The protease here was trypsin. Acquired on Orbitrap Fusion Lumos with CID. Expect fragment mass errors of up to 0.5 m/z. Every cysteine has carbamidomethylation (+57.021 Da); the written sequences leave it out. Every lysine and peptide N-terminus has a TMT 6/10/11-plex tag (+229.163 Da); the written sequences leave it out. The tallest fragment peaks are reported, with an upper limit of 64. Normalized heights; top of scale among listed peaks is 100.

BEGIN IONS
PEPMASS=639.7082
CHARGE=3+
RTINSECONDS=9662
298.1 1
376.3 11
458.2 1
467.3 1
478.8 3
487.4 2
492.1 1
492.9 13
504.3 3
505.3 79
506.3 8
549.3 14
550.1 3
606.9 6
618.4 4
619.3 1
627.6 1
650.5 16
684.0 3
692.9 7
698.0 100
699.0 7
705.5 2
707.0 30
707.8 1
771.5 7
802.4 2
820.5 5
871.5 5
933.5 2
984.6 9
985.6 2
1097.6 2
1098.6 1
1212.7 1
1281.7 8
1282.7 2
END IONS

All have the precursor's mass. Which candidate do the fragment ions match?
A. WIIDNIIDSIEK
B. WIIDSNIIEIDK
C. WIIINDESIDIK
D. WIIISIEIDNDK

Pick A, WIIDNIIDSIEK.

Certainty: 0.99
Annotated peaks: 376.3: y1; 492.9: b6²⁺; 505.3: y2; 506.3: y2+i; 549.3: b7²⁺; 606.9: b8²⁺; 618.4: y3; 619.3: y3+i; 650.5: b9²⁺; 698.0: b10-H2O²⁺; 705.5: y4; 707.0: b10²⁺; 771.5: b11²⁺; 820.5: y5; 871.5: b5; 984.6: b6; 985.6: b6+i; 1097.6: b7; 1098.6: b7+i; 1212.7: b8; 1281.7: b9-H2O